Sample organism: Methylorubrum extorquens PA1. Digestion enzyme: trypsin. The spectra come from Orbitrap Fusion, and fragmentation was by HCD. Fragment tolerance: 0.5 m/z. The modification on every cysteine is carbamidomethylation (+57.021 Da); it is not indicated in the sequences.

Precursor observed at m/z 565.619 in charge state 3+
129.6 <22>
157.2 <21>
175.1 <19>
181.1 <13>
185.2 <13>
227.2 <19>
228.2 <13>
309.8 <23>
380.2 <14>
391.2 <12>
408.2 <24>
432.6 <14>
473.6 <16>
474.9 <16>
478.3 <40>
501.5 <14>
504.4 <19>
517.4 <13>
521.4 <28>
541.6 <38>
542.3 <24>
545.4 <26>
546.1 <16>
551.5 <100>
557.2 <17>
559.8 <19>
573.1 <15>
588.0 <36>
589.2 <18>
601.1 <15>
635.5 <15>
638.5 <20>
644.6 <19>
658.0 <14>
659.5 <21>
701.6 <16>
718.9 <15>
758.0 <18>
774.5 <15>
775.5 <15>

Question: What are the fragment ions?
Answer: y1-H2O+ = 157.2, y1+ = 175.1, b1+ = 181.1, b6++ = 309.8, b4+ = 408.2, y9++ = 474.9, b5+ = 521.4, precursor-H2O+++ = 559.8, y11++ = 588.0, y12++ = 644.6, y6+ = 659.5, y15++ = 758.0, y7+ = 774.5

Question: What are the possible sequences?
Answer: {"[Carbamyl]-HAGVLPESSDGDALKR": 0.90}

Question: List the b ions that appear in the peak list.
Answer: b1, b4, b5 and b6.

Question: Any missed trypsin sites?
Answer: 1 in total, after K15.

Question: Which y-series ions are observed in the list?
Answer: y1, y6, y7, y9, y11, y12 and y15.